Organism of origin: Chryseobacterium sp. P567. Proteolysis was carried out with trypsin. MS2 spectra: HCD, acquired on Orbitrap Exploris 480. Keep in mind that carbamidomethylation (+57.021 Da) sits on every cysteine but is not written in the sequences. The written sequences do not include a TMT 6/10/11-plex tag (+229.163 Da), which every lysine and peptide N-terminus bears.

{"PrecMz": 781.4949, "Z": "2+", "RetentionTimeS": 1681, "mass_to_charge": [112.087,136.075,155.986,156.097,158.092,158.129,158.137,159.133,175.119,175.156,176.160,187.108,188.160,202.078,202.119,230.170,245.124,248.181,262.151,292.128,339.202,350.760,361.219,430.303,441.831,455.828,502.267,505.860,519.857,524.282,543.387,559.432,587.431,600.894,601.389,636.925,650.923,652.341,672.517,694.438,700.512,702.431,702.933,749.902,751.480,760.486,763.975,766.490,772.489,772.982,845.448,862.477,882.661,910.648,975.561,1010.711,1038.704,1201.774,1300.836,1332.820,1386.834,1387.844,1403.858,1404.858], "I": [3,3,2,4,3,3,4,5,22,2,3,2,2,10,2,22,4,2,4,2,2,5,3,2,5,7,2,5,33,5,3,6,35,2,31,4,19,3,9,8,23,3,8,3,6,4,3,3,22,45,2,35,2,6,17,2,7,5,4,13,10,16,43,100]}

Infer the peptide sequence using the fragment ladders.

Since the precursor at m/z 781.4949 has charge 2+, its neutral mass is 1560.975 Da.

y-ion series, C-terminus onward, starting at 19.018 (water plus a proton):
y1 175.119: +156.101 = R
y2 262.151: +87.032 = S
y3 361.219: +99.068 = V
y4 524.282: +163.063 = Y
y5 652.341: +128.059 = Q
y7 862.477: +210.136 = perhaps L/I + P (order unknown)
y8 975.561: +113.084 = L/I
MH+ minus the last y ion: 586.42 = K(+229.16) with the terminal +229.16

b ladder, starting at 1.007 for a proton, read from the N-terminus:
b1 587.431: +586.424 = K(+229.16) with the terminal +229.16
b2 700.512: +113.081 = L/I
b4 910.648: +210.136 = perhaps L/I + P (order unknown)
b5 1038.704: +128.056 = Q
b6 1201.774: +163.070 = Y
b7 1300.836: +99.062 = V
Step from the last b ion to MH+ less water: 243.14 = perhaps R + S (order unknown)

Reading, N- to C-terminus: KL<gap 210.136>QYVSR (unresolved stretches are given as masses). Mass does not tell L from I, so L stands for either.

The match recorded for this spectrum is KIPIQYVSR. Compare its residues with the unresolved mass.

210.136 = PI (calculated 210.137)
The whole peptide comes to 1560.976 Da, against 1560.975 measured.

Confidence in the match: secure
Peak labels: 175.119 y1 | 262.151 y2 | 361.219 y3 | 524.282 y4 | 652.341 y5 | 862.477 y7 | 975.561 y8 | 587.431 b1 | 700.512 b2 | 910.648 b4 | 455.828 b4²⁺ | 1038.704 b5 | 519.857 b5²⁺ | 1201.774 b6 | 601.389 b6²⁺ | 1300.836 b7 | 650.923 b7²⁺ | 694.438 b8²⁺ | 158.092 y1-NH3 | 245.124 y2-NH3 | 845.448 y7-NH3 | 559.432 a1 | 672.517 a2 | 1010.711 a5 | 772.489 prec-H2O²⁺ | 772.982 prec-NH3²⁺ | 187.108 VS internal | 292.128 QY internal | 339.202 PIQ internal | 502.267 PIQY internal | 112.087 R-NH3 immonium | 136.075 Y immonium | 230.170 intact tag